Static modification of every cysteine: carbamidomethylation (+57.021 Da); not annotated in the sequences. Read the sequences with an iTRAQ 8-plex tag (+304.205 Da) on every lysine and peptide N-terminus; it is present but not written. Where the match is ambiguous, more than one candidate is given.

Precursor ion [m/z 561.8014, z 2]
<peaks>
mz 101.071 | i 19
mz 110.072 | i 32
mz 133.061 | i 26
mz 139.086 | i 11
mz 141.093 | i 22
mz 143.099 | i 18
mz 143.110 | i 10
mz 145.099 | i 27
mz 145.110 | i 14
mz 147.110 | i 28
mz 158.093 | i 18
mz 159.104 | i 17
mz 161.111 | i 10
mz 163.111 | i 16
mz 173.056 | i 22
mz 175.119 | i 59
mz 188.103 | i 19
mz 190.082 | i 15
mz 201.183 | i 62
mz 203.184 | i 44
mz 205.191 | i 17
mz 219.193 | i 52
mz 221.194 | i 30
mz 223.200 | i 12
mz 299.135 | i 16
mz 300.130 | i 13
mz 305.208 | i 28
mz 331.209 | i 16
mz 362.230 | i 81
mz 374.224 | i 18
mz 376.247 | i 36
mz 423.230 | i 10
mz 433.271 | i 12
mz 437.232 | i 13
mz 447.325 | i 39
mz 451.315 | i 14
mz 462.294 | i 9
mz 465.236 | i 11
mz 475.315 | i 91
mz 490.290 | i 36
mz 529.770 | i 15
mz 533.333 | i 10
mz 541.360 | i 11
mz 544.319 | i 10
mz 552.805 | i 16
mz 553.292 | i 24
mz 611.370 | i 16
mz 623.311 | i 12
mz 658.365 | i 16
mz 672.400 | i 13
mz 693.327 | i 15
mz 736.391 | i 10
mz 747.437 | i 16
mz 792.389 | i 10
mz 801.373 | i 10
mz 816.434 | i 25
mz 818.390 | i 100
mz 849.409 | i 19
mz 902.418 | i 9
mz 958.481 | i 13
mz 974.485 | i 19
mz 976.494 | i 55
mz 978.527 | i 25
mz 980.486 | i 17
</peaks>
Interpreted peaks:
y1-NH3	158.09
y1	175.12
y3	331.21
b1	465.24
y5	544.32
prec-H2O^2	552.81
prec-NH3^2	553.29
y6	658.37
b3	693.33
b4	792.39
b5	849.41
Potential peptides: {"CNNVGVR": "probable"}
Elemental formula: C38[13C]7H79N16[15N]O14S | Theoretical neutral mass: 1121.5918 Da | Matched intensity: 14% | Bonds covered: 6 of 6

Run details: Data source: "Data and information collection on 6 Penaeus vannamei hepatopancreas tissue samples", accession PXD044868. Organism of origin: Penaeus vannamei. Digestion: trypsin. Data were collected on Q Exactive HF.